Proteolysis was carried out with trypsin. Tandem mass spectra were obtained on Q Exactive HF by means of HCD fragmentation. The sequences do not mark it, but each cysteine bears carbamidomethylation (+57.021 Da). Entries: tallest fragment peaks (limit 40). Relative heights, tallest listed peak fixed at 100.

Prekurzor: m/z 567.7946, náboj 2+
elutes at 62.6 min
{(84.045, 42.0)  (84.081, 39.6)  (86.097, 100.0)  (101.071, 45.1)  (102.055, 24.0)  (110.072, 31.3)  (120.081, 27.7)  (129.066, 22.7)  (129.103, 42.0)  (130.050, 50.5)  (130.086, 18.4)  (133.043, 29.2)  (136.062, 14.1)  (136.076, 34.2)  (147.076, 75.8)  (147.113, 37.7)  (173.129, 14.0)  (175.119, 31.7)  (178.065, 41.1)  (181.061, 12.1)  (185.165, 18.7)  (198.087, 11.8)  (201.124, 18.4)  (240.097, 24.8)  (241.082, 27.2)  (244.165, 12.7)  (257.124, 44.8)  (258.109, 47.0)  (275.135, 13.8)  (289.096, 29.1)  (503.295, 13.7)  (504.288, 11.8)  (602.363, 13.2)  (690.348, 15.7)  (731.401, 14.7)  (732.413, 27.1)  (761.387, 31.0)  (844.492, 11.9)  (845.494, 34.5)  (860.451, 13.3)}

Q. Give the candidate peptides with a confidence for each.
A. KVEFADAVQQ
Est. probability: 0.99
Competing matches: n/a

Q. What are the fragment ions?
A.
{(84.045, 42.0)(imm E-H2O)  (84.081, 39.6)(imm K-NH3)  (86.097, 100.0)(none)  (101.071, 45.1)(imm Q)  (102.055, 24.0)(imm E)  (110.072, 31.3)(none)  (120.081, 27.7)(imm F)  (129.066, 22.7)(y1-H2O)  (129.103, 42.0)(none)  (130.050, 50.5)(y1-NH3)  (130.086, 18.4)(none)  (133.043, 29.2)(none)  (136.062, 14.1)(none)  (136.076, 34.2)(none)  (147.076, 75.8)(y1)  (147.113, 37.7)(none)  (173.129, 14.0)(none)  (175.119, 31.7)(none)  (178.065, 41.1)(none)  (181.061, 12.1)(none)  (185.165, 18.7)(none)  (198.087, 11.8)(none)  (201.124, 18.4)(none)  (240.097, 24.8)(none)  (241.082, 27.2)(none)  (244.165, 12.7)(none)  (257.124, 44.8)(y2-H2O)  (258.109, 47.0)(y2-NH3)  (275.135, 13.8)(y2)  (289.096, 29.1)(none)  (503.295, 13.7)(none)  (504.288, 11.8)(b4)  (602.363, 13.2)(none)  (690.348, 15.7)(b6)  (731.401, 14.7)(none)  (732.413, 27.1)(none)  (761.387, 31.0)(b7)  (844.492, 11.9)(none)  (845.494, 34.5)(none)  (860.451, 13.3)(b8)}

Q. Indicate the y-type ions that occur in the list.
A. y1 and y2.

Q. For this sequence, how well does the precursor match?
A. theoretical_mz=567.7931; error=+2.6 ppm.

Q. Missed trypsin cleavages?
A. The chain stayed uncut after K1, which makes 1.